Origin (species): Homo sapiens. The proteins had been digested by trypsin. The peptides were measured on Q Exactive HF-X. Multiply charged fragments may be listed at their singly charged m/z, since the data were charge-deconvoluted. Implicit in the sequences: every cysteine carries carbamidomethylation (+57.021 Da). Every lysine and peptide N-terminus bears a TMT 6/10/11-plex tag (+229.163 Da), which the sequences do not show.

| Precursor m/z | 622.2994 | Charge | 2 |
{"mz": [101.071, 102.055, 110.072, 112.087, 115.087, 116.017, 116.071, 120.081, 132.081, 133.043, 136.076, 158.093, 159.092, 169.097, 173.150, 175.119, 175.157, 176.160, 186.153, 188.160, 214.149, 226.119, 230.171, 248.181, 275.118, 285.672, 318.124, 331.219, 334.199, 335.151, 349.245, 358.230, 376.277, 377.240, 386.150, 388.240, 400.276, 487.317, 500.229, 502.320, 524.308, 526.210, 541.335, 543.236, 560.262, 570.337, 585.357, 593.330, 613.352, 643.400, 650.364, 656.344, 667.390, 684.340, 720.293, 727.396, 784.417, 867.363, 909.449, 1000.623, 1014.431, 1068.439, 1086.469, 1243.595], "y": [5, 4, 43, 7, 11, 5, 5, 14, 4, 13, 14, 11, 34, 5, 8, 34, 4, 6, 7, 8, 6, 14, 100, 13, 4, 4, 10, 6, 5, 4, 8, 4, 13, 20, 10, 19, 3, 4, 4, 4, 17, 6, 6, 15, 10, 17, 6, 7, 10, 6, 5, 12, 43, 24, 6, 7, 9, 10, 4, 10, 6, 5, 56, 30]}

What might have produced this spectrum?
FFCPQCR
ID confidence: 95%

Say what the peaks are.
immonium Q	101.071
immonium R-NH3	112.087
immonium F	120.081
immonium C(cam)	133.043
y1-NH3	158.093
y1	175.119
tag ion	230.171
y2-NH3	318.124
y2	335.151
a1	349.245
b1	377.240
CPQ internal	386.150
b2	524.308
y4-NH3	543.236
y4	560.262
a3	656.344
b3	684.340
y5	720.293
y6	867.363
b5	909.449
p	1243.595

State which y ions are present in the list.
y1, y2, y4, y5 and y6.